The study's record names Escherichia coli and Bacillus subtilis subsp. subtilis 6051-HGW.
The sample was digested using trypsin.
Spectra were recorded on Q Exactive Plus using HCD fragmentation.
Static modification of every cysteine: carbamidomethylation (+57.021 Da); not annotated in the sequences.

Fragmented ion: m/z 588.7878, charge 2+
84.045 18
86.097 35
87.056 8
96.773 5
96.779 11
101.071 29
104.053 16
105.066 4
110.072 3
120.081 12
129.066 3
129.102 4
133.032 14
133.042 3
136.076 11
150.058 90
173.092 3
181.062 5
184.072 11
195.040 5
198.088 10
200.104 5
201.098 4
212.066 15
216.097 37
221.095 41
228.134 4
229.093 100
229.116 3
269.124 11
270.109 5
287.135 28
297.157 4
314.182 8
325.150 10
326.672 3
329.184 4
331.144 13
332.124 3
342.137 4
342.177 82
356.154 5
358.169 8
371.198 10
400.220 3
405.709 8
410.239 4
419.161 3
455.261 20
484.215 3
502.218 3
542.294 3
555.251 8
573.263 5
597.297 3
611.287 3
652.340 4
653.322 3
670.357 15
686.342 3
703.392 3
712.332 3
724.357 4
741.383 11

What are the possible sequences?
NNILSQASQAM (99%)

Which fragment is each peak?
150.058 y1, 221.095 y2, 229.093 b2, 342.177 b3, 455.261 b4, 542.294 b5, 670.357 b6, 741.383 b7, 331.144 y3-H2O, 332.124 y3-NH3, 419.161 y4-NH3, 212.066 b2-NH3, 325.150 b3-NH3, 652.340 b6-H2O, 653.322 b6-NH3, 724.357 b7-NH3, 87.056 a1, 201.098 a2, 314.182 a3, 198.088 internal-SQ-H2O, 200.104 internal-QA, 216.097 internal-SQ, 228.134 internal-NI, 269.124 internal-SQA-H2O, 287.135 internal-SQA, 329.184 internal-LSQ, 358.169 internal-ASQA, 400.220 internal-LSQA, 84.045 Q-NH3 immonium, 86.097 L/I immonium, 101.071 Q immonium, 104.053 M immonium

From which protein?
Flagellin (hag, P02968, Bacillus subtilis), residues 278 to 288.

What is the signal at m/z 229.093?
The signal at m/z 229.093 is annotated b2: the first 2 residues (NN), charge 1+.

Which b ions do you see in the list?
b2, b3, b4, b5, b6 and b7.

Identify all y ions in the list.
y1 and y2.